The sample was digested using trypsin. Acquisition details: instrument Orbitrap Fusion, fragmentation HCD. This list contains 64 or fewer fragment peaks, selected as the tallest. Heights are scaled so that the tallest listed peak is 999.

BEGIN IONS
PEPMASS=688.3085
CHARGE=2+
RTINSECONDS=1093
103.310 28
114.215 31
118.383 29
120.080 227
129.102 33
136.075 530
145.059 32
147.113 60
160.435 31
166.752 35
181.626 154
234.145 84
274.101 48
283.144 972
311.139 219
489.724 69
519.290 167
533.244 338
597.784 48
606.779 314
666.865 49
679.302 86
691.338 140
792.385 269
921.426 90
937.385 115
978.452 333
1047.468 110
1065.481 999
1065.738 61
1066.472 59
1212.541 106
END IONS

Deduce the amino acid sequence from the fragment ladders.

Neutral precursor mass: 1374.602 Da, from m/z 688.3085 at charge 2+.

y ions read from the C-terminal end; the starting point is water plus a proton (19.018):
y1 147.113: +128.095 = K
y2 234.145: +87.032 = S
y4 519.290: +285.145 = a gap, perhaps E + R, or V + W
y6 691.338: +172.048 = a gap, perhaps D + G
y7 792.385: +101.047 = T
y8 921.426: +129.041 = E
y9 978.452: +57.026 = G
y10 1065.481: +87.029 = S
y11 1212.541: +147.060 = F
From the final y ion to the full peptide (MH+): 163.07 = Y

Together the steps give YFSGET<gap 172.048><gap 285.145>SK, with each open stretch written as its mass.

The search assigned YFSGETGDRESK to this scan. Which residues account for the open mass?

172.048: GD, 172.048 by calculation
285.145: RE, 285.144 by calculation
Peptide mass: 1374.605 Da (calculated).

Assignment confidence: almost certain
What each peak is: y10 (1065.481), a2 (283.144), immonium Y (136.075), y10^2 (533.244), y9 (978.452), y11^2 (606.779), y7 (792.385), immonium F (120.080), b2 (311.139), y4 (519.290), y6 (691.338), y10-H2O (1047.468), y11 (1212.541), y8 (921.426), prec-H2O^2 (679.302), y2 (234.145), y9^2 (489.724), y1 (147.113), internal-SGE (274.101), y1-H2O (129.102), internal-SG (145.059)